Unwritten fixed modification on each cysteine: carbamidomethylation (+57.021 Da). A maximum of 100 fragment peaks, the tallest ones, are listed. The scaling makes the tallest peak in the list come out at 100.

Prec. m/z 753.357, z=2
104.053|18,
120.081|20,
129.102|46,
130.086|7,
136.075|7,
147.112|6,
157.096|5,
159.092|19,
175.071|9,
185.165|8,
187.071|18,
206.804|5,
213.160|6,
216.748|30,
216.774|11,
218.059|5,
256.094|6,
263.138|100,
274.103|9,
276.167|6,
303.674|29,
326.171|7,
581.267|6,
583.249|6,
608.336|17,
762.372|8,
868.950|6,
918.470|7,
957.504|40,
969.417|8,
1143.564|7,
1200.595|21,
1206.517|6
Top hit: SSMGWSYVGEFKK, probability 99%
Mods: none; Calculated monoisotopic mass: 1504.7021 Da; Matched intensity: 43%; Backbone bonds with an ion: 6 of 12; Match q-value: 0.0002; Protein: MORN repeat protein (IGS65_007980, A0AAX1K1H2); Location: 87-99; Organism: Streptococcus mutans; Precursor neutral mass: 1504.699 Da; Residues whose order the peaks leave open: S6-V8, G9-K12
Matched peaks:
- 104.053: imm(M)
- 120.081: imm(F)
- 129.102: y(1)-H2O
- 130.086: y(1)-NH3
- 136.075: imm(Y)
- 147.112: y(1)
- 159.092: imm(W)
- 175.071: b(2)
- 608.336: y(5)
- 957.504: y(8)
- 1143.564: y(9)
- 1200.595: y(10)

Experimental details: Species sampled: Streptococcus mutans serotype C. Sample details: material: cytoplasmic membrane; medium: Terleckyj defined medium; genotype: wild type. For digestion, trypsin was used. MS used: Q Exactive HF.